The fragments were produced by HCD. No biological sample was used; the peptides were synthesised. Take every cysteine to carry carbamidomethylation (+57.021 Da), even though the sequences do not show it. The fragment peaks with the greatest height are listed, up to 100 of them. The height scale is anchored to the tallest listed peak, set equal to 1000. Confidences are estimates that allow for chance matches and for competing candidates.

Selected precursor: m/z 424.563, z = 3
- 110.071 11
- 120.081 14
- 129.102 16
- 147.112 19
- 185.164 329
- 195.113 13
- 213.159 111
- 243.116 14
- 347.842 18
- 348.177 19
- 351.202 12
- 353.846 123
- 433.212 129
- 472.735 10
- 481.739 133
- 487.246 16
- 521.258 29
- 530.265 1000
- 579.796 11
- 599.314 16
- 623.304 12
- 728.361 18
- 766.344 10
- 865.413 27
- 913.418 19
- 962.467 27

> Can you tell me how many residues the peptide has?
A total of 11 residues.

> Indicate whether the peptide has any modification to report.
No, none.

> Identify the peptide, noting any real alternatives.
LVPPHETFGFK
Match probability: 0.99
Lower-ranked matches: none in contention

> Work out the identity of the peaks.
{"imm. H": 110.07, "imm. F": 120.08, "y1-H2O": 129.10, "y1": 147.11, "a2": 185.16, "PP internal": 195.11, "b2": 213.16, "y3": 351.20, "y9^3+": 353.85, "y7^2+": 433.21, "y8-H2O^2+": 472.74, "y8^2+": 481.74, "y9-H2O^2+": 521.26, "y9^2+": 530.27, "y10^2+": 579.80, "y5": 599.31, "y6": 728.36, "y7": 865.41, "y8": 962.47}